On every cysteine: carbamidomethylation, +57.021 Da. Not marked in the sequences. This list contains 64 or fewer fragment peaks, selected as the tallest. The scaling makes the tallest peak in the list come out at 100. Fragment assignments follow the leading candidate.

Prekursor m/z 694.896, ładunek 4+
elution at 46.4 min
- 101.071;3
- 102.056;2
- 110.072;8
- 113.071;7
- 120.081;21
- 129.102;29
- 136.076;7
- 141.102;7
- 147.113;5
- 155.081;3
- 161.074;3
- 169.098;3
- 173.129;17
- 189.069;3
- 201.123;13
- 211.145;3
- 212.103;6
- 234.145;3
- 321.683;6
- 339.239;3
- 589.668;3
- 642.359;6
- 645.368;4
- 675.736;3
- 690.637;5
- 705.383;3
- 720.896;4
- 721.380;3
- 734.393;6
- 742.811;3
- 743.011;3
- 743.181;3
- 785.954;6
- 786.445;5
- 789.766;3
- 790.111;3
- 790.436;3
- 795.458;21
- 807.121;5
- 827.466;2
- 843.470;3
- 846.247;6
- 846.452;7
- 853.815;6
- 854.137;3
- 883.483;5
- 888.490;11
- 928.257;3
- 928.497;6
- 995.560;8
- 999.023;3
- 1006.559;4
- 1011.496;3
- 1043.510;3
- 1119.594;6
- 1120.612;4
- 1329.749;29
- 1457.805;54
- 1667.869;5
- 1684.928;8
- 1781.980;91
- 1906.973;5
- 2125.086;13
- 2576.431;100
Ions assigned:
  2576.431 y22
  1781.980 y15
  1457.805 y12
  129.102 y1-H2O
  1329.749 y11
  173.129 a2
  2125.086 y18
  201.123 b2
  888.490 y23 3+
  995.560 b9
  1684.928 y14
  785.954 y13 2+
  1119.594 y19 2+
  212.103 internal-PN
  147.113 y1
  690.637 parent-NH3 4+
  720.896 y12-NH3 2+
  101.071 imm Q
  211.145 internal-PL
  339.239 internal-PLK
  102.056 imm E
Best hit: LSPLKLEVDPNIQAVRTQEKEQIK
Probability correct: 0.90
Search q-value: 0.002
Protein's organism: Mus musculus
Measured neutral mass: 2775.555 Da
Stretches of unproven order: P3-K5, E7-D9, A14-I23

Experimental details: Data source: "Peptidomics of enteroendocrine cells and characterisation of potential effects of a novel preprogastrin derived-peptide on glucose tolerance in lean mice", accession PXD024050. The specimen is from Mus musculus. Which protease was used? None; the peptides were measured undigested. Spectrometer: Q Exactive.